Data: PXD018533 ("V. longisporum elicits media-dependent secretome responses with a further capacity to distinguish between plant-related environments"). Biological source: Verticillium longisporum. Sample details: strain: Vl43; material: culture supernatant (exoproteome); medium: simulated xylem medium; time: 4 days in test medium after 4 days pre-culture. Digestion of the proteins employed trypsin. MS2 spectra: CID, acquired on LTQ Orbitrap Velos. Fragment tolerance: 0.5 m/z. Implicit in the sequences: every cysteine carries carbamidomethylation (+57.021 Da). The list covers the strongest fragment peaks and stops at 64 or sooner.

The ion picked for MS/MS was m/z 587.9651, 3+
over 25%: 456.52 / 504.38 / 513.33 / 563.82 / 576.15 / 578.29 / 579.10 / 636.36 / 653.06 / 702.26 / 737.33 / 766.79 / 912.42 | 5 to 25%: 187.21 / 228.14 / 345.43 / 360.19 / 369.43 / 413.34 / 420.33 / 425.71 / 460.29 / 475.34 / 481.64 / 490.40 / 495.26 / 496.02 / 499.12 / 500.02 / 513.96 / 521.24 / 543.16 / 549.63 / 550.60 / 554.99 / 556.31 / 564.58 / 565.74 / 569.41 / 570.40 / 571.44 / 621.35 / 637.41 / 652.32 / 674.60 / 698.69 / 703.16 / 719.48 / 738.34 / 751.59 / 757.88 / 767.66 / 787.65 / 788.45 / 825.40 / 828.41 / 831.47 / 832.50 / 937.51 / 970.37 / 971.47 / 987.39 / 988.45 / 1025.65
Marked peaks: 420.33 [y4]; 521.24 [y5]; 636.36 [y6]; 737.33 [y7]; 425.71 [y8++]; 937.51 [y9]; 825.40 [b7]; 413.34 [b7++]; 912.42 [b8]; 1025.65 [b9]; 513.33 [b9++]; 563.82 [b10++]; 621.35 [b11++]; 757.88 [b14++]; 554.99 [b10-H2O++]; 637.41 [y6 13C]; 738.34 [y7 13C]
First choice: GLWHYPASITDTATTK
Probability: 99%
PTMs: none
Chemical formula: C80H120N20O25
Calculated mass: 1760.8733 Da
Cleavage: one end was not made by the enzyme
Residues whose order the peaks leave open: G1-A7, A13-T14, T15-K16